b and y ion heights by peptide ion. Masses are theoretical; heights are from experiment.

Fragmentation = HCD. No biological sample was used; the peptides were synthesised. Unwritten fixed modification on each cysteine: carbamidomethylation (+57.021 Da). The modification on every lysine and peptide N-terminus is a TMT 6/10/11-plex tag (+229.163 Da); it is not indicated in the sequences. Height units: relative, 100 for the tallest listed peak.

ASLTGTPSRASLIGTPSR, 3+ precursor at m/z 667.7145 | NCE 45
175.1190/100 [y1]
388.2393/33 [b2]
301.2073/28 [b1]
659.3926/25 [b5]
501.3234/24 [b3]
760.4402/24 [b6]
359.2037/21 [y3]
602.3711/20 [b4]
630.3569/19 [y6]
901.5101/19 [y9]
517.2729/18 [y5]
830.4730/17 [y8]
686.3933/13 [b12++]
743.4410/12 [y7]
629.8513/10 [b11++]
771.4460/9 [b14++]
621.3517/6 [y12++]
857.4930/6 [b7]
944.5250/5 [b8]
262.1510/4 [y2]
460.2514/4 [y4]
700.3862/4 [y14++]
742.9354/3 [b13++]

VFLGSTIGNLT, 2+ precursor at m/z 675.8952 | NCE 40
476.3070/100 [b2]
834.4922/91 [b6]
646.4125/75 [b4]
733.4446/70 [b5]
329.2386/66 [b1]
589.3911/66 [b3]
1004.5978/23 [b8]
1118.6407/15 [b9]
233.1496/13 [y2]
947.5764/10 [b7]
120.0655/5 [y1]

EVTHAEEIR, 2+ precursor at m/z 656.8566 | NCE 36
513.2587/100 [b7++]
288.2030/90 [y2]
175.1190/83 [y1]
1025.5101/65 [b7]
359.2128/54 [b1]
954.5003/42 [y8]
448.7374/35 [b6++]
696.3878/22 [b4]
559.3289/20 [b3]
458.2812/18 [b2]
569.8007/18 [b8++]
348.6975/17 [b4++]
1138.5941/17 [b8]
896.4675/16 [b6]
855.4319/15 [y7]
754.3842/14 [y6]
384.2161/13 [b5++]

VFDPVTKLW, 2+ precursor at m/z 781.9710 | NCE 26
591.3340/100 [b3]
972.6080/98 [y6]
679.9260/46 [b8++]
329.2386/19 [b1]
1234.7034/18 [y8]
623.3840/15 [b7++]
1087.6349/9 [y7]
476.3070/7 [b2]
776.4868/5 [y4]
787.4551/4 [b5]
675.4391/3 [y3]
888.5028/2 [b6]

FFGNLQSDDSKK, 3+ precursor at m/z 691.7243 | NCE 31
410.7865/100 [y3++]
468.2999/59 [y4++]
848.9672/32 [y11++]
1253.6000/25 [b9]
377.2386/21 [b1]
1138.5730/19 [b8]
775.4329/17 [y10++]
376.2757/12 [y1]
695.3714/12 [b4]
524.3070/10 [b2]
569.3294/9 [y6++]
808.4555/8 [b5]
633.3587/7 [y7++]
1137.6516/7 [y6]
689.9008/6 [y8++]
820.5657/6 [y3]
936.5141/6 [b6]
525.8134/5 [y5++]
581.3285/5 [b3]
746.9222/5 [y9++]
367.2704/2 [y2++]
1023.5461/2 [b7]
1050.6195/2 [y5]
1265.7102/2 [y7]
733.5336/1 [y2]

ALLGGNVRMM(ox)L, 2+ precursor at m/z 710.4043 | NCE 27
301.2073/100 [b1]
527.3754/100 [b3]
414.2914/98 [b2]
893.4332/54 [y8]
644.8570/53 [b10++]
505.8191/51 [b8++]
1006.5172/39 [y9]
1119.6013/32 [y10]
584.3969/28 [b4]
279.1373/23 [y2]
571.3393/19 [b9++]
755.4613/19 [b6]
854.5297/14 [b7]
410.1778/11 [y3]
836.4117/11 [y7]
132.1019/5 [y1]
566.2789/5 [y4]

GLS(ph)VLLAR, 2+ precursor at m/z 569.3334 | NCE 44
175.1190/100 [y1]
287.1917/25 [b1]
246.1561/15 [y2]
400.2757/15 [b2]
359.2401/11 [y3]
472.3242/10 [y4]
571.3926/10 [y5]
779.4266/4 [b5]
666.3425/2 [b4]

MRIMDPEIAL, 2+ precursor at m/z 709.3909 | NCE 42
438.7353/100 [b5++]
876.4633/33 [b5]
551.7830/28 [b7++]
1102.5586/11 [b7]
132.1019/9 [y1]
203.1390/7 [y2]
487.2617/7 [b6++]
517.3118/4 [b2]
761.4363/3 [b4]
361.2107/2 [b1]
608.3250/2 [b8++]